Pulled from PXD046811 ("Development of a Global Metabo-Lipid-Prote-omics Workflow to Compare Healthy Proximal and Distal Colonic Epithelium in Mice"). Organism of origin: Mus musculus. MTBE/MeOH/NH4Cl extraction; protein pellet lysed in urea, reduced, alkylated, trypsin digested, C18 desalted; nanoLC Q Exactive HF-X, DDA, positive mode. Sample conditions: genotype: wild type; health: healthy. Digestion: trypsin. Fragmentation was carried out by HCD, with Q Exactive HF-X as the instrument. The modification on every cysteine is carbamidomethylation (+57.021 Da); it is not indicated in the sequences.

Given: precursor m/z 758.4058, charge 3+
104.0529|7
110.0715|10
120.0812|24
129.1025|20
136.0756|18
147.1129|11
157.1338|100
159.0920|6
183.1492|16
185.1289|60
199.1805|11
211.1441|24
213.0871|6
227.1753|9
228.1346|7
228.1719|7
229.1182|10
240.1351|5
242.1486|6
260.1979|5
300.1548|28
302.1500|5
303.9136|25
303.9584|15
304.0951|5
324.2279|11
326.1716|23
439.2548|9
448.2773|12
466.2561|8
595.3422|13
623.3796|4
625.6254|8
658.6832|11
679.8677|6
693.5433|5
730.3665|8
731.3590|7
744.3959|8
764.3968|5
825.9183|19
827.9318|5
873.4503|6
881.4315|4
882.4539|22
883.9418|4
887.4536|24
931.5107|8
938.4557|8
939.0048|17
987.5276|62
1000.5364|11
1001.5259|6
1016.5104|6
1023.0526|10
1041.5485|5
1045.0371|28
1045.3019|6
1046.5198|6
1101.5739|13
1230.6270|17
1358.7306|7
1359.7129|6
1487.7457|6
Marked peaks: 147.1129 y1, 260.1979 y2, 448.2773 y4, 595.3422 y5, 887.4536 y7, 1000.5364 y8, 1101.5739 y9, 1230.6270 y10, 1358.7306 y11, 679.8677 y11^2+, 1487.7457 y12, 744.3959 y12^2+, 825.9183 y13^2+, 882.4539 y14^2+, 939.0048 y15^2+, 987.5276 y16^2+, 1045.0371 y17^2+, 185.1289 b2, 300.1548 b3, 623.3796 b6, 129.1025 y1-18, 873.4503 y14-18^2+, 157.1338 a2, 183.1492 PL-28 internal, 199.1805 LL-28 internal, 211.1441 PL internal, 213.0871 DP internal, 227.1753 LL internal, 229.1182 LD internal, 324.2279 PLL internal, 326.1716 LDP internal, 439.2548 LDPL internal, 120.0812 imm. F, 136.0756 imm. Y
Proposed sequence: ALDPLLYEKETLEYFSTLK, very strong, 99%
Formula: C107H165N21O33
Calculated mass: 2272.1879 Da
Intensity explained: 75%
Backbone bonds with an ion: 15 of 18
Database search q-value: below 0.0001
Protein: Geranylgeranyl transferase type-2 subunit alpha (Rabggta, Q9JHK4)
Protein's organism: Mus musculus